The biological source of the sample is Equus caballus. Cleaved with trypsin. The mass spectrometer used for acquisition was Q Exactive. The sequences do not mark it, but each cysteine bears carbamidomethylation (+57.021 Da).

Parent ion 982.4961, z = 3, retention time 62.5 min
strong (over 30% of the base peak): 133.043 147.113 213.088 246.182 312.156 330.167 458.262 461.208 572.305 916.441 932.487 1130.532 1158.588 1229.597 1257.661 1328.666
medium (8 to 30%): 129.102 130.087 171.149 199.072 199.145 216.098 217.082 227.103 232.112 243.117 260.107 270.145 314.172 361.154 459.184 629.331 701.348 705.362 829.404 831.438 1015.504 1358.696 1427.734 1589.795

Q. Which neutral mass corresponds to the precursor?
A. 2944.466 Da, found by subtracting 1.00728 from the m/z and multiplying the difference by 3.

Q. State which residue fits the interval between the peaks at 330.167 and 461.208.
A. The two peaks differ by 131.041; this matches methionine (M), residue mass 131.040.

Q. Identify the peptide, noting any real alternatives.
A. DTLMITRTPEVTCVVVDVSQENPDVK 0.99

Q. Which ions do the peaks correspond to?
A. 129.102 [y1-H2O], 130.087 [y1-NH3], 133.043 [immonium C(cam)], 147.113 [y1], 171.149 [int. VV-CO], 199.072 [b2-H2O], 199.145 [int. VV], 213.088 [int. PD], 216.098 [int. SQ], 217.082 [b2], 227.103 [int. PE], 232.112 [int. CV-CO], 246.182 [y2], 260.107 [int. CV], 312.156 [b3-H2O], 314.172 [int. VVD], 330.167 [b3], 361.154 [int. VTC], 458.262 [y4], 459.184 [int. SQEN], 461.208 [b4], 572.305 [y5], 629.331 [b11²⁺], 701.348 [y6], 705.362 [y13-H2O²⁺], 829.404 [y7], 831.438 [b7], 916.441 [y8], 932.487 [b8], 1015.504 [y9], 1130.532 [y10], 1158.588 [b10], 1229.597 [y11], 1257.661 [b11], 1328.666 [y12], 1358.696 [b12], 1427.734 [y13]

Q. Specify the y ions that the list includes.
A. y1, y2, y4, y5, y6, y7, y8, y9, y10, y11, y12 and y13.

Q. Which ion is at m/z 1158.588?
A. The identity of the m/z 1158.588 peak is b10: the first 10 residues (DTLMITRTPE), charge 1+.